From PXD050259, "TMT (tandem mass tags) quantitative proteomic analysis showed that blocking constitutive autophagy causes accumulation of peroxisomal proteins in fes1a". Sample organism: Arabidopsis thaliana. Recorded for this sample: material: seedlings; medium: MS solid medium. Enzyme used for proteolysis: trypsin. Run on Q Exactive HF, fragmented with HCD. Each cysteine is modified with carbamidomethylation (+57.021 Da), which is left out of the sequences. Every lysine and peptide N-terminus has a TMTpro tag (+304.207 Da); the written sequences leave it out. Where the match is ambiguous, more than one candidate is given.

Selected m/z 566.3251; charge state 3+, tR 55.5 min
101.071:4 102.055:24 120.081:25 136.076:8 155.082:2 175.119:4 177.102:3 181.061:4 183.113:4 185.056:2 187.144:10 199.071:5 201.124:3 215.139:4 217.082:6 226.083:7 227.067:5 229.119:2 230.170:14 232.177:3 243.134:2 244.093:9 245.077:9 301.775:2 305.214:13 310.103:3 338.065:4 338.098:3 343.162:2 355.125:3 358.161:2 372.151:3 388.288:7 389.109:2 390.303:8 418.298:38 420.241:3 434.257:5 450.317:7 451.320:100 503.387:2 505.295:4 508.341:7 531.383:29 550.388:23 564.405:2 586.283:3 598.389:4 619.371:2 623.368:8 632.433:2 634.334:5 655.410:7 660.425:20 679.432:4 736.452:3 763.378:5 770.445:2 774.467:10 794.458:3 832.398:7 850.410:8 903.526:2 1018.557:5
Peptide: LIENEDEVK
Certainty: secure
Formula: C62[13C]14H127N13[15N]4O25
Monoisotopic mass: 1695.9540 Da
Mass error: -0.3 ppm
Bond coverage: 8 of 8
Interpreted peaks: 451.320 -> y1+, 418.298 -> b1+, 531.383 -> b2+, 102.055 -> imm(E), 550.388 -> y2+, 660.425 -> b3+, 305.214 -> whole tag, 774.467 -> b4+, 245.077 -> internal ED, 244.093 -> internal EN, 390.303 -> a1+, 226.083 -> internal EN-H2O, 217.082 -> internal ED-CO, 227.067 -> internal ED-H2O, 215.139 -> internal IE-CO, 679.432 -> y3+, 794.458 -> y4+, 201.124 -> internal EV-CO, 503.387 -> a2+, 632.433 -> a3+, 243.134 -> internal IE, 229.119 -> internal EV